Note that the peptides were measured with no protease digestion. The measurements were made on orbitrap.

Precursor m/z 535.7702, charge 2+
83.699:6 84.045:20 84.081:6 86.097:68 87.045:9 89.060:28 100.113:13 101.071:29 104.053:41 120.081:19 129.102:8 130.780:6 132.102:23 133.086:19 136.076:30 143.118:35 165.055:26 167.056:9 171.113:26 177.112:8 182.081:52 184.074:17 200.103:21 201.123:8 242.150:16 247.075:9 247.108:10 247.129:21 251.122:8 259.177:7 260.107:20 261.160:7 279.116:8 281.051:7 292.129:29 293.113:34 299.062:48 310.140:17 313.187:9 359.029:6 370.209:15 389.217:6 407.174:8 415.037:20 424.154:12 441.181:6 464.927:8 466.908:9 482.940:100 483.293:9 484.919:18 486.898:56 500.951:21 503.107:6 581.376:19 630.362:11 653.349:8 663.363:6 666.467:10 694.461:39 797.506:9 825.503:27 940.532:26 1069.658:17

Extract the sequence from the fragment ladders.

The 2+ precursor at m/z 535.7702 corresponds to a neutral mass of 1069.526 Da.

y series, C-terminal residue first, counted from water plus a proton (19.018):
y1 182.081: +163.063 = Y
y2 310.140: +128.059 = Q
y3 441.181: +131.041 = M
The last y ion falls 629.35 short of MH+, which corresponds to residues not identified by this step

The b series is read from the N-terminus and starts from a proton (1.007):
b2 171.113: +170.106 = perhaps A + V, or G + L/I (order unknown)
b3 242.150: +71.037 = A
b4 370.209: +128.059 = Q
b5 483.293: +113.084 = L/I
b6 630.362: +147.069 = F
Remainder from the last b ion to MH+ minus water: 422.16 = residues not identified by this step

Sequence with mass gaps: {170.106}AQLFMQY. Any L could be I.

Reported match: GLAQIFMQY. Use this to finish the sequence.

GL weighs 170.106, for the gap of 170.106.
Whole peptide: calculated 1069.527 Da, measured 1069.526.

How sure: 99%
Annotation:
* 182.081 = y1
* 310.140 = y2
* 441.181 = y3
* 171.113 = b2
* 242.150 = b3
* 370.209 = b4
* 483.293 = b5
* 630.362 = b6
* 292.129 = y2-H2O
* 293.113 = y2-NH3
* 424.154 = y3-NH3
* 143.118 = a2
* 313.187 = int. LAQ
* 389.217 = int. QIF
* 407.174 = int. FMQ
* 84.045 = imm(Q-NH3)
* 86.097 = imm(L/I)
* 101.071 = imm(Q)
* 104.053 = imm(M)
* 120.081 = imm(F)
* 136.076 = imm(Y)